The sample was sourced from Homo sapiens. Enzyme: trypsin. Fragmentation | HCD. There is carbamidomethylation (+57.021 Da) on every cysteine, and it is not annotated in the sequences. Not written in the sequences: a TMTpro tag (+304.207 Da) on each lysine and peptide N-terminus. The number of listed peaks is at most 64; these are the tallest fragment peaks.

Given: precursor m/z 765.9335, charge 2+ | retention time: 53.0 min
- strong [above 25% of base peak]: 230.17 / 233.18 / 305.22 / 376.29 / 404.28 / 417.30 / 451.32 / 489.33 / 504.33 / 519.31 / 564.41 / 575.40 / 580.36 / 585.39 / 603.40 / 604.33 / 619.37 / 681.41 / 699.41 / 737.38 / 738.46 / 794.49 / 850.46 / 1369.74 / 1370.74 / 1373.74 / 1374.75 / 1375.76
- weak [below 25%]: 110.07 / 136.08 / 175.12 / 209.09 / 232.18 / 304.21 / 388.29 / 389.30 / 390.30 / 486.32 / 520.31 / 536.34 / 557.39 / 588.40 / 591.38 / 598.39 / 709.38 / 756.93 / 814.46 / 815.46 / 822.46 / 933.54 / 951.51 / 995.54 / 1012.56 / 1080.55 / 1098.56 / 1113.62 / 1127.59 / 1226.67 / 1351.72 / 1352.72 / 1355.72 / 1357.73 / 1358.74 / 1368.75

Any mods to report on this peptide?
Yes, this peptide has dioxidation on W3.

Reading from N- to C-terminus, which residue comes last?
The residue is lysine (K).

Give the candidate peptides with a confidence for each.
VDW[Dioxidation]LTEK
ID confidence: fairly high

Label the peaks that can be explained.
y(1) = 451.32, y(2) = 580.36, y(3) = 681.41, y(4) = 794.49, y(5) = 1012.56, y(6) = 1127.59, b(1) = 404.28, b(2) = 519.31, b(3) = 737.38, b(4) = 850.46, b(5) = 951.51, b(6) = 1080.55, y(5)-NH3 = 995.54, a(1) = 376.29, a(3) = 709.38, a(4) = 822.46, parent-H2O 2+ = 756.93, cleaved tag = 305.22

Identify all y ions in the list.
y1, y2, y3, y4, y5 and y6.